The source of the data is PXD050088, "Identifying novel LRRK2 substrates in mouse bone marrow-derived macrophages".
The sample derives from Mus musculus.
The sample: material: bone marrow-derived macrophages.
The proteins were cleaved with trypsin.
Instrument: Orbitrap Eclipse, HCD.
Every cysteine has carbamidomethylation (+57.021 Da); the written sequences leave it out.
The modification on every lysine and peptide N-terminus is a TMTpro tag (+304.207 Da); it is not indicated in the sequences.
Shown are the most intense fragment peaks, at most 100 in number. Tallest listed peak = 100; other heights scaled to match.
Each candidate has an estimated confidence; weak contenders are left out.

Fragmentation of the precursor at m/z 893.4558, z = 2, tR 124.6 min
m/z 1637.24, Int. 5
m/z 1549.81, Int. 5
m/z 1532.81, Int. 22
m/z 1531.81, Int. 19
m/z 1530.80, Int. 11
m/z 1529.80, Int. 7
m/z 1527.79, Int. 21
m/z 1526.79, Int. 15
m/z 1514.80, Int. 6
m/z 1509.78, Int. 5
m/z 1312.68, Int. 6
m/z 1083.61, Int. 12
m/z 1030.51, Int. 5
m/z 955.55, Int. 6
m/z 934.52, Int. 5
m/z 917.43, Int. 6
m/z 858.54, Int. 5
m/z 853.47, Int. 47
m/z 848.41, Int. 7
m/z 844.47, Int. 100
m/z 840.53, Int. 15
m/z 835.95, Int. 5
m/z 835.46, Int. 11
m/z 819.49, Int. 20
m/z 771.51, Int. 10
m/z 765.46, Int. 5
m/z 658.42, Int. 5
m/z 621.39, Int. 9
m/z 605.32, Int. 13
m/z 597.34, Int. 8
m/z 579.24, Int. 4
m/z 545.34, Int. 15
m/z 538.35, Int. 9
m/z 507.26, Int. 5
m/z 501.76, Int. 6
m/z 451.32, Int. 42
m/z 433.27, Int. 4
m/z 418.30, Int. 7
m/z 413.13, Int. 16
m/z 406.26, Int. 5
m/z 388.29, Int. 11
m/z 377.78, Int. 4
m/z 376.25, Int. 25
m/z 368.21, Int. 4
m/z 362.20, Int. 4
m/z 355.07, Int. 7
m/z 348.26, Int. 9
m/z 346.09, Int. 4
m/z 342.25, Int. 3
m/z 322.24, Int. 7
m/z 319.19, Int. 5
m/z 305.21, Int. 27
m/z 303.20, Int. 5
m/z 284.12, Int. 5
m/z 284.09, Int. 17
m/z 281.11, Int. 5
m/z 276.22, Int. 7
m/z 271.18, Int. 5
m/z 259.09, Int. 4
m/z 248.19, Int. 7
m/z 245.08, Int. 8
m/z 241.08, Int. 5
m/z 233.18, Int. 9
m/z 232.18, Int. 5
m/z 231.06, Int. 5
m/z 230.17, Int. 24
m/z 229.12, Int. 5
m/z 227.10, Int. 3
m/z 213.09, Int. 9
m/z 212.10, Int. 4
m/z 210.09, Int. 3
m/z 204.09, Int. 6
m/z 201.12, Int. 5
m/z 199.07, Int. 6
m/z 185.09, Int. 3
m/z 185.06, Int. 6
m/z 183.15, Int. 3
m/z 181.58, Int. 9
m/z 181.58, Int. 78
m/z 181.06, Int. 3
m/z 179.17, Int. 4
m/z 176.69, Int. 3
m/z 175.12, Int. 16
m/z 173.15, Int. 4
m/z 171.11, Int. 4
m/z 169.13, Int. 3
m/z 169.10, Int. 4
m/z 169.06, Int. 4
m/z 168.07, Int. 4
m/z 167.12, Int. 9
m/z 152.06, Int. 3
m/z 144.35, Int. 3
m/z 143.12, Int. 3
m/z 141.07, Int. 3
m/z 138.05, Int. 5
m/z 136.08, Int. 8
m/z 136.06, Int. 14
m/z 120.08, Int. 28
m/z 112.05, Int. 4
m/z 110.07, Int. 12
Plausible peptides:
- ANDQDS[Phospho]LISGILR (secure, 99%)
Monoisotopic mass: 1784.8994 Da | Precursor mass error: -1.3 ppm | Intensity explained: 27% | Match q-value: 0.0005 | Residues the ladder does not order: N2-D3, Q4-D5, S9-L12
Fragment assignments: y(1) (175.12), y(2)-NH3 (271.18), tag ion (305.21), a(1) (348.26), b(1) (376.25), y(5) (545.34), b(3) (605.32), y(6) (658.42), y(7) (771.51), y(8)-H3PO4 (840.53), p-H3PO4++ (844.47), b(5) (848.41), b(6)-H3PO4 (917.43), y(9)-H3PO4 (955.55), b(7)-H3PO4 (1030.51), y(10)-H3PO4 (1083.61), y(12)-H3PO4 (1312.68)